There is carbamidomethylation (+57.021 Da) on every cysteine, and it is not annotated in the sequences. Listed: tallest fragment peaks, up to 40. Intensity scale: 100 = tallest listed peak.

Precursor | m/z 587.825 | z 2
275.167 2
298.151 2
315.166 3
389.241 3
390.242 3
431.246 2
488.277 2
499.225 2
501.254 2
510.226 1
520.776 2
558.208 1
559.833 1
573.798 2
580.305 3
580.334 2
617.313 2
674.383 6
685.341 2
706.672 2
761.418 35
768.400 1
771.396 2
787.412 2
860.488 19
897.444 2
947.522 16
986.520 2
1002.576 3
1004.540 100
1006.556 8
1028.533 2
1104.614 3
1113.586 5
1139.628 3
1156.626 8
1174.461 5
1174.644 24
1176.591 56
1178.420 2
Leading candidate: AVGSVSWVELK (confidence 99%)
Calculated monoisotopic mass: 1173.6394 Da
Observed mass: 1173.635 Da
Order taken from the database: A1-V2, W7-V8, E9-L10
Peak labels:
ion	m/z
y(9)	1004.540
y(6)	761.418
precursor	1174.644
y(7)	860.488
y(8)	947.522
y(5)	674.383
b(4)	315.166
y(3)	389.241
b(10)	1028.533
y(9)-18	986.520
b(9)-18	897.444
b(8)-18	768.400

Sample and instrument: The sample under study is from Mus musculus. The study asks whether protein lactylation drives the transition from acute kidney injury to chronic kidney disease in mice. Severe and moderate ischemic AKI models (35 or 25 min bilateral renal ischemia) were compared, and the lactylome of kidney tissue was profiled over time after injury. The sample: material: kidney. Protein cleavage by trypsin. Acquisition instrument: timsTOF Pro. Processing: isotope clusters collapsed and converted to charge 1; other peaks left as measured.